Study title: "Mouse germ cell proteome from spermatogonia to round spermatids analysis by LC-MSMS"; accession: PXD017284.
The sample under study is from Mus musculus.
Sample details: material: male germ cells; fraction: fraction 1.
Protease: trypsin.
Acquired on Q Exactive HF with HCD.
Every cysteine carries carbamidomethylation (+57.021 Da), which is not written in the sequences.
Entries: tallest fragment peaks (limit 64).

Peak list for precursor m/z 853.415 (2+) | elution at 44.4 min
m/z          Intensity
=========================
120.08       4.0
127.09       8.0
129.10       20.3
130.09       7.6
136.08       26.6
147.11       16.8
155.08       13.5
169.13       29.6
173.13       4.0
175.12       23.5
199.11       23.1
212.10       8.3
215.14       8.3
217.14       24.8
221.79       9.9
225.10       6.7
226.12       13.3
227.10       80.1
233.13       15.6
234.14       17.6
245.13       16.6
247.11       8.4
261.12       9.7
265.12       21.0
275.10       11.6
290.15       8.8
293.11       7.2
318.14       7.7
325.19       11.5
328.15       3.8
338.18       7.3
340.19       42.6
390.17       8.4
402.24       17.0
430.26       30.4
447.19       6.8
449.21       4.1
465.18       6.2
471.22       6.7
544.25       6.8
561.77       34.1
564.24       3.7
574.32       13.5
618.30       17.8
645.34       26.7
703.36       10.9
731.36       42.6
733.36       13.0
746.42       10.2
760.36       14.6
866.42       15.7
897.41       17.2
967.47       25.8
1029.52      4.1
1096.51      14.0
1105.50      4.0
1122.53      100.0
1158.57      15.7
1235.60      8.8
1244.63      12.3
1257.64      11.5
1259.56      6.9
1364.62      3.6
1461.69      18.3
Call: LMPELPQHDQDNLR
Match confidence: near certain
Modified residues: none | Backbone bonds with an ion: 8 of 13 | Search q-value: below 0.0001 | Source protein: E3 ubiquitin-protein ligase listerin (Ltn1, Q6A009) | Neutral mass: 1704.815 Da | Residues whose order the peaks leave open: L1-M2, P3-E4, P6-Q7, Q10-D11, N12-L13
Annotation: 175.12 = y1+ | 217.14 = a2+ | 245.13 = b2+ | 340.19 = internal PEL | 402.24 = y3+ | 449.21 = y7++ | 471.22 = b4+ | 561.77 = y9++ | 618.30 = y10++ | 645.34 = y5+ | 731.36 = y12++ | 760.36 = y6+ | 897.41 = y7+ | 1105.50 = y9-NH3+ | 1122.53 = y9+ | 1235.60 = y10+ | 1461.69 = y12+